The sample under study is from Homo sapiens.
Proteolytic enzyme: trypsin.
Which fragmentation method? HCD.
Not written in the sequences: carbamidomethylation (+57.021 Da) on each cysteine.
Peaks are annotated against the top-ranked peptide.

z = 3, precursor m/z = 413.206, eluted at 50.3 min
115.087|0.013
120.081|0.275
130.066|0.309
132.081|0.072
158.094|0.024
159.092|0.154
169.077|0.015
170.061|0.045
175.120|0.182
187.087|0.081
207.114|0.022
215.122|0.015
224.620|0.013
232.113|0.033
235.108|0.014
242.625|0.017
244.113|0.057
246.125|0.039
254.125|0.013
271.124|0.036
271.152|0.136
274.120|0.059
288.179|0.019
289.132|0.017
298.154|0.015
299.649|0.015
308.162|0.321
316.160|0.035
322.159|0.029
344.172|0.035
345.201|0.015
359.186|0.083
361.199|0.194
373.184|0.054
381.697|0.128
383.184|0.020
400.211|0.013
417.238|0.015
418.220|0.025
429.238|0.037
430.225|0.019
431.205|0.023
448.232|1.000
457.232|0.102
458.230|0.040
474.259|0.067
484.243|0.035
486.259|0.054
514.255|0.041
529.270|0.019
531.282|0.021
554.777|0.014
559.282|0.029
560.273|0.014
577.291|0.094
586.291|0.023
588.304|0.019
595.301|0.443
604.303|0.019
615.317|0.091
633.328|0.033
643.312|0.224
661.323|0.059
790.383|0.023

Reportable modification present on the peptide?
None.

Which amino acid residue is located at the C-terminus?
Arginine, written R.

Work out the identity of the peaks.
y1 (175.120) | y2 (361.199) | y3 (448.232) | y3 2+ (224.620) | y4 (595.301) | y4 2+ (298.154) | b3 (271.152) | b4 (457.232) | b5 (643.312) | b5 2+ (322.159) | b6 (790.383) | y1-NH3 (158.094) | y2-NH3 (344.172) | y3-H2O (430.225) | y3-NH3 (431.205) | y4-H2O (577.291) | b3-NH3 (254.125) | a4 (429.238) | a5 (615.317) | internal FS-CO (207.114) | internal FS (235.108) | internal SW-CO (246.125) | internal SW (274.120) | internal GRW (400.211) | internal RWW (529.270) | internal GRWW (586.291) | Imm-F (120.081) | Imm-W (159.092)

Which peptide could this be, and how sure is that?
1. GGRWWFSWR (confident)

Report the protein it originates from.
Phosphatidate phosphatase LPIN1 (LPIN1, Q14693), residues 550 to 558 (shared; other genes: 1).

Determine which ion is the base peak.
m/z 448.232: y3, the last 3 residues (SWR), charge 1+.

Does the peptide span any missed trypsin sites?
1 in total, after R3.